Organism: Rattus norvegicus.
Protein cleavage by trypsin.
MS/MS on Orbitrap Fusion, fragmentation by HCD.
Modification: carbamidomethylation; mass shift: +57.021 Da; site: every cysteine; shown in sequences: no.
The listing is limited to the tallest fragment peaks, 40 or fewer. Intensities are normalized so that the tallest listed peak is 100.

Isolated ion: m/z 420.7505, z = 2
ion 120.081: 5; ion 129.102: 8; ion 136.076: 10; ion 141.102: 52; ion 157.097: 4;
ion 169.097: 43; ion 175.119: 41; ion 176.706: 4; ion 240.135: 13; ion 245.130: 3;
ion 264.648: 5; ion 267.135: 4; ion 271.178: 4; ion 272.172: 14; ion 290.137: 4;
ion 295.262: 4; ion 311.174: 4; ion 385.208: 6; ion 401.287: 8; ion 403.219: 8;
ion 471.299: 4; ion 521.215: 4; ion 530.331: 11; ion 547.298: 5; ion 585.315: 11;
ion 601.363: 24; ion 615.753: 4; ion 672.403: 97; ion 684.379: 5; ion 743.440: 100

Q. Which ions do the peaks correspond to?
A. y7 = 743.44, y6 = 672.40, a2 = 141.10, b2 = 169.10, y1 = 175.12, y5 = 601.36, b3 = 240.14, y4 = 530.33, y3 = 401.29, int. AAEL = 385.21, y2-NH3 = 271.18, b4 = 311.17

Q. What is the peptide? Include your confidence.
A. PAAAELLR (99%)

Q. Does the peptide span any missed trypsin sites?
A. No site was missed.

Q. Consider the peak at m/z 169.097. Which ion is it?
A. m/z 169.097 is assigned as b2, that is, the first 2 residues (PA), charge 1+.